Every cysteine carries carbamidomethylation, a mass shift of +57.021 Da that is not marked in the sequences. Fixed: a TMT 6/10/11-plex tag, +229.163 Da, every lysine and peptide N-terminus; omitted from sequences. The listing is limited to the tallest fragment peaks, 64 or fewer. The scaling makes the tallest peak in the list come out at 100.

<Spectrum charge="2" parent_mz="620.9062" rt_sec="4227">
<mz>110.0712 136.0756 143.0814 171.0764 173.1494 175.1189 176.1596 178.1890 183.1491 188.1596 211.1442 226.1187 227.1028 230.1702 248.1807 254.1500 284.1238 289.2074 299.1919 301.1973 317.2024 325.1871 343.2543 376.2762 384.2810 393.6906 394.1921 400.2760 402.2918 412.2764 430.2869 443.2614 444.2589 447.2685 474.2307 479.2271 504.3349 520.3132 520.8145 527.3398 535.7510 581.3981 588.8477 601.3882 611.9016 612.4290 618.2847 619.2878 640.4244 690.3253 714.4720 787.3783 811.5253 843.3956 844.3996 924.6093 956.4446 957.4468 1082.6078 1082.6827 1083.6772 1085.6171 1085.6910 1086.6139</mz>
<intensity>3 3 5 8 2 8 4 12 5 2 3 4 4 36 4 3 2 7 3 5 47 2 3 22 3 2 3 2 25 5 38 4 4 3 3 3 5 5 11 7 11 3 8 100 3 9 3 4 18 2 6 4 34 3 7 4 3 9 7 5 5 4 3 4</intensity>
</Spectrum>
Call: SIPIPQK [0.80]; else SIPLPQK [0.20]
Mass alone cannot separate the I and L versions.
Observed mass: 1239.798 Da
Marked peaks for the leading candidate: int. IP-CO = 183.1491; int. IP = 211.1442; int. PQ = 226.1187; tag ion = 230.1702; a1 = 289.2074; b1 = 317.2024; y1 = 376.2762; a2 = 402.2918; b2-H2O = 412.2764; b2 = 430.2869; y2 = 504.3349; b3 = 527.3398; y3 = 601.3882; parent-H2O++ = 611.9016; a4 = 612.4290; b4 = 640.4244; y4 = 714.4720; y5 = 811.5253; y6 = 924.6093

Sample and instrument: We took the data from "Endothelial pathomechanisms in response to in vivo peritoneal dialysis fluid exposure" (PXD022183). The sample was prepared from Homo sapiens. The enzyme used for digestion was trypsin. Mass spectrometer: Q Exactive. Fragmentation method: HCD.